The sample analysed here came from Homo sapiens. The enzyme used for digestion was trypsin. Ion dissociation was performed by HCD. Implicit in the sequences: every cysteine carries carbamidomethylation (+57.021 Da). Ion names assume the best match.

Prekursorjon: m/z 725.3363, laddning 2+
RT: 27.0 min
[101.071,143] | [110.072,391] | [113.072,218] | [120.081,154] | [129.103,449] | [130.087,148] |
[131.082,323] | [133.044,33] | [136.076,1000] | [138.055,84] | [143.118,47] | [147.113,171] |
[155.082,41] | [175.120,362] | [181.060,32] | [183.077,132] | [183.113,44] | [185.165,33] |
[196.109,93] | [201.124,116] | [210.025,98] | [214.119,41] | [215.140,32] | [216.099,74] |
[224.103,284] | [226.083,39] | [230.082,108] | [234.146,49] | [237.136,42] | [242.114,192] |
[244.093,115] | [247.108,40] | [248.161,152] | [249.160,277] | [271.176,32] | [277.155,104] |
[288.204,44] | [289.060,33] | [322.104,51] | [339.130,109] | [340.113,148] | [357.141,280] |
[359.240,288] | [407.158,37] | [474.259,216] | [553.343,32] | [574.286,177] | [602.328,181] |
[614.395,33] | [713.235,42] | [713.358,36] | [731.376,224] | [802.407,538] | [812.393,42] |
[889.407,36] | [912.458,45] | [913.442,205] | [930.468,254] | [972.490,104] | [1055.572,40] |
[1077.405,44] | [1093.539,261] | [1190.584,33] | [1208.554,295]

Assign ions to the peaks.
101.07: Q immonium, 136.08: Y immonium, 175.12: y1+, 214.12: a2+, 216.10: internal QD-CO, 224.10: b2-H2O+, 242.11: b2+, 244.09: internal QD, 271.18: y2-NH3+, 288.20: y2+, 339.13: b3-H2O+, 340.11: b3-NH3+, 357.14: b3+, 359.24: y3+, 407.16: internal QDY, 602.33: y5+, 713.36: y6-H2O+, 731.38: y6+, 802.41: y7+, 912.46: y8-H2O+, 913.44: y8-NH3+, 930.47: y8+, 1093.54: y9+, 1208.55: y10+

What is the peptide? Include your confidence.
(+42.01)-AQDYQAEQDALR, probability 99%

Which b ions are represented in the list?
b2 and b3.

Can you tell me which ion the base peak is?
The peak at m/z 136.076 comes from Y immonium, that is, the immonium ion of tyrosine.